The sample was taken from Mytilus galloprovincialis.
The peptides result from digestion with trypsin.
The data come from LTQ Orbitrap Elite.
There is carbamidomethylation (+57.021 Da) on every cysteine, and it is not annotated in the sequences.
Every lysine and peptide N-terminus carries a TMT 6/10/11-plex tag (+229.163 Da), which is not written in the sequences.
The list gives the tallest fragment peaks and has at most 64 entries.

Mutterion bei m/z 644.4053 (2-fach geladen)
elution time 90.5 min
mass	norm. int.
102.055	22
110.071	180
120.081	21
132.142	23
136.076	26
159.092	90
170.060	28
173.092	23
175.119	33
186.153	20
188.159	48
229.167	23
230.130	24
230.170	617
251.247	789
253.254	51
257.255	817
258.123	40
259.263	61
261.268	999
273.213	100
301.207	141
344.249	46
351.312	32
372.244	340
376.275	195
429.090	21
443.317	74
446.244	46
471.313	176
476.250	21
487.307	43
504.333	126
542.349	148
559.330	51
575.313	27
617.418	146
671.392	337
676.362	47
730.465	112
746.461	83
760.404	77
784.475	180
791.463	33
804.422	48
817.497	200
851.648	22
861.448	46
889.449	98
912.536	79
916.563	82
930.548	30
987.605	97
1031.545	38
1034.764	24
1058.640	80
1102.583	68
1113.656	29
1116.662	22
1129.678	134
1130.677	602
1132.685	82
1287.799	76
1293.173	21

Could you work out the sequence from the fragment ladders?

With m/z 644.4053 and charge 2+, the precursor has a neutral mass of 1286.796 Da.

Series: y; read from: C-terminus; start: water plus a proton (19.018):
y1 376.275: +357.257 = K(+229.16)
y2 504.333: +128.058 = Q
y3 617.418: +113.085 = L/I
y4 746.461: +129.043 = E
y5 817.497: +71.036 = A
y6 916.563: +99.066 = V
y7 987.605: +71.042 = A
How far from the last y ion to MH+? 300.20 = A with the terminal +229.16

Take a proton (1.007) as the start and read the b series from the N-terminus:
b1 301.207: +300.200 = A with the terminal +229.16
b2 372.244: +71.037 = A
b3 471.313: +99.069 = V
b4 542.349: +71.036 = A
b5 671.392: +129.043 = E
b6 784.475: +113.083 = L/I
b7 912.536: +128.061 = Q
Mass difference, last b ion to MH+ minus H2O: 357.26 = K(+229.16)

The matched peptide is AAVAELQK, calculated mass 1286.796 Da. Telling L from I takes more than these masses.

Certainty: 0.99
Explained peaks: 102.055 immonium E | 230.170 whole tag | 273.213 a1 | 301.207 b1 | 344.249 a2 | 372.244 b2 | 376.275 y1 | 443.317 a3 | 471.313 b3 | 487.307 y2-NH3 | 504.333 y2 | 542.349 b4 | 617.418 y3 | 671.392 b5 | 746.461 y4 | 784.475 b6 | 817.497 y5 | 912.536 b7 | 916.563 y6 | 987.605 y7 | 1287.799 prec